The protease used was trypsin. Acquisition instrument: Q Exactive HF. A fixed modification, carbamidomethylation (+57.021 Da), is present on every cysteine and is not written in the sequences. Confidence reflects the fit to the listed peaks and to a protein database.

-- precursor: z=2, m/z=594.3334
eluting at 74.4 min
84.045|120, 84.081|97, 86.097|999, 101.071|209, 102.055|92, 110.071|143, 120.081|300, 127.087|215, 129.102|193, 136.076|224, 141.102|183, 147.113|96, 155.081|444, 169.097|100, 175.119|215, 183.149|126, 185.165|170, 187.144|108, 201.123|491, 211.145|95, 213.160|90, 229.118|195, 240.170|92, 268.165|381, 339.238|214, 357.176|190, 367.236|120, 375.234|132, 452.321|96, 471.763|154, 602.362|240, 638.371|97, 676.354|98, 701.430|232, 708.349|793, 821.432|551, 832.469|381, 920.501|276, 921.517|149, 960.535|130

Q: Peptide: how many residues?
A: A total of 10 residues.

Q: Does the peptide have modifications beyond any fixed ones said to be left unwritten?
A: None.

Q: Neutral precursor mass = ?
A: A neutral mass of 1186.652 Da follows from (m/z − 1.00728) × 2.

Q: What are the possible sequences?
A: {"GPLVLPCLYR": "confident"}

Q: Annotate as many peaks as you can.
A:
* 175.12 = y1
* 708.35 = y5
* 821.43 = y6
* 920.50 = y7
* 155.08 = b2
* 268.17 = b3
* 367.24 = b4
* 832.47 = b8-H2O
* 127.09 = a2
* 240.17 = a3
* 339.24 = a4
* 183.15 = int(PL-CO)
* 185.17 = int(LV-CO)
* 211.15 = int(PL)
* 213.16 = int(LV)
* 86.10 = imm(L/I)
* 136.08 = imm(Y)
Apparently also in the isolation window: DLQMVNISLR (2+), giving b2 229.12, b3 357.18, y3 375.23, y5 602.36, y6 701.43, y8 960.54